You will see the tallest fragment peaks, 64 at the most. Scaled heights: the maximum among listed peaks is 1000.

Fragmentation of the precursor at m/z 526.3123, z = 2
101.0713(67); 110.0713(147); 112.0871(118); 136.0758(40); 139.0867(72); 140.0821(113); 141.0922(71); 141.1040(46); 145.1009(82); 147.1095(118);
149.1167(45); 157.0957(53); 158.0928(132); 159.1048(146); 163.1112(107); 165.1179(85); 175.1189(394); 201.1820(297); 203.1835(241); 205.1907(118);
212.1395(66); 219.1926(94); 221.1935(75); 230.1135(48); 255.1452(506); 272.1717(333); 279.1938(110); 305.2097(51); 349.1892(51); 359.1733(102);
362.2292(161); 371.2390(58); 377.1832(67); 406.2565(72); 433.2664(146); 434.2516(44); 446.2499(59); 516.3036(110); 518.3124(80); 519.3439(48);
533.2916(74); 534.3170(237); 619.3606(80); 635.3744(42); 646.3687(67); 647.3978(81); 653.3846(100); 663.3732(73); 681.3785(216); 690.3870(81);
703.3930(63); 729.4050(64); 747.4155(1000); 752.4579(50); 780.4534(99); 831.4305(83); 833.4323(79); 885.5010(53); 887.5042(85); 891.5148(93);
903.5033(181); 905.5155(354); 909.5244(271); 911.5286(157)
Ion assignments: 112.0871 immonium R-NH3 | 158.0928 y1-NH3 | 175.1189 y1 | 255.1452 y2-NH3 | 272.1717 y2 | 305.2097 cleaved tag | 362.2292 b1 | 371.2390 y3 | 433.2664 b2 | 516.3036 b3-H2O | 518.3124 y4 | 534.3170 b3 | 619.3606 y5 | 663.3732 b4-H2O | 681.3785 b4 | 690.3870 y6 | 752.4579 a5 | 780.4534 b5
Peptide candidates:
1. (+304.21)-GATFVPR (99%)
PTMs: an iTRAQ 8-plex tag on the N-terminus; Chemical formula: C41[13C]7H78N13[15N]O12; Calculated monoisotopic mass: 1050.6129 Da; Backbone bonds with an ion: 6 of 6; Neutral mass: 1050.610 Da; Stretches of unproven order: none

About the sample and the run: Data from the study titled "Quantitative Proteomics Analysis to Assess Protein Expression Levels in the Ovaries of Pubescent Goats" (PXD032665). In terms of species, the sample is from Capra hircus. Experimental condition: strain: Anhui white goat; material: ovary; itraq mix: prepubertal and pubertal ovaries. Proteins were digested with trypsin. The data come from Q Exactive HF.